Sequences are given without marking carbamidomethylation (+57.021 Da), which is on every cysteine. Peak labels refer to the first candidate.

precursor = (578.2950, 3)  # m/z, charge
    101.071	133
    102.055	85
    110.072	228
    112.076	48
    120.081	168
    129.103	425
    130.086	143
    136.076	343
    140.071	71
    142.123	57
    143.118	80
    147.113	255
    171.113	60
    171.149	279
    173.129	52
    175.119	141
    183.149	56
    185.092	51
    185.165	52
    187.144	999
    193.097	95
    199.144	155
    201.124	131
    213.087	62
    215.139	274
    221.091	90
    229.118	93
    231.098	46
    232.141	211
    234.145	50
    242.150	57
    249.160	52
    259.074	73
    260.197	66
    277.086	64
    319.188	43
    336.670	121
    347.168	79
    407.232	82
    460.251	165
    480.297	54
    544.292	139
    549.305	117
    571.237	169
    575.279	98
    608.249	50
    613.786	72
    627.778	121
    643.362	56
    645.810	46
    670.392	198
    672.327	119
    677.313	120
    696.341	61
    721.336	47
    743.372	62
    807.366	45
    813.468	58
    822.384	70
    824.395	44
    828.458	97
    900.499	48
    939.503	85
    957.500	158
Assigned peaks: y1 +K = 147.113; y2 +L = 260.197; y3 +M(ox) = 407.232; y4 +H = 544.292; y5 +V = 643.362; y7 +GL = 813.468; y8 +S = 900.499; y11^2 +M(ox)EN = 645.810; b2 +TI = 215.139; y1-H2O = 129.103; y1-NH3 = 130.086; a2 = 187.144; imm E = 102.055; imm H = 110.072
Proposed sequence: TIVEM(ox)ENSGLVHM(ox)LK - 0.99
Modified residues: oxidation on M5 and oxidation on M13
Formula: C73H125N19O25S2
Error: +5.5 ppm
Cleavages seen: 9 of 14
Protein's organism: Homo sapiens
Residues whose order the peaks leave open: T1-I2, V3-E4, M5-N7, G9-L10

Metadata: The sample is from Homo sapiens. Sample conditions: strain: VCaP; material: prostate cancer cell line. enzyme=trypsin. Data were collected with HCD fragmentation on Q Exactive Plus.